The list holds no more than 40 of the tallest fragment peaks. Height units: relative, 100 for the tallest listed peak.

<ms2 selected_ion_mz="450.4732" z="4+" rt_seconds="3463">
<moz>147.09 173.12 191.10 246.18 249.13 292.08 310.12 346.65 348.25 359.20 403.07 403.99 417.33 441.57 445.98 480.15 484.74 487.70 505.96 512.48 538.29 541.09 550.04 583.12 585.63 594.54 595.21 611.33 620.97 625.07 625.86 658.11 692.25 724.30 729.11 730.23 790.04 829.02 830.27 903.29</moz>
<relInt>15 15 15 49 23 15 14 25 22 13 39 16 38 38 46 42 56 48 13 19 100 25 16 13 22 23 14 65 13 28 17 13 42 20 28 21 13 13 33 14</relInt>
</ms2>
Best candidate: AFEAMPALYIADGHHR
ID confidence: very high
Formula: C81H119N23O22S; Precursor error: +0.9 ppm; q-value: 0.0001
Explained peaks: {"505.96": "y4", "692.25": "y6 +AD", "346.65": "y6^2+", "403.07": "y7^2+ +I", "541.09": "y9^2+ +LY", "625.07": "y11^2+ +PA", "417.33": "y11^3+", "348.25": "b3 +AFE", "550.04": "b5 +AM", "191.10": "a2", "484.74": "y8^2+ or y13^3+", "445.98": "p-18^4+"}

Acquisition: The protein sample was treated with trypsin for digestion. MS/MS on Orbitrap Fusion Lumos, fragmentation by HCD. Fragments were measured at unit resolution, so match them within 0.5 m/z.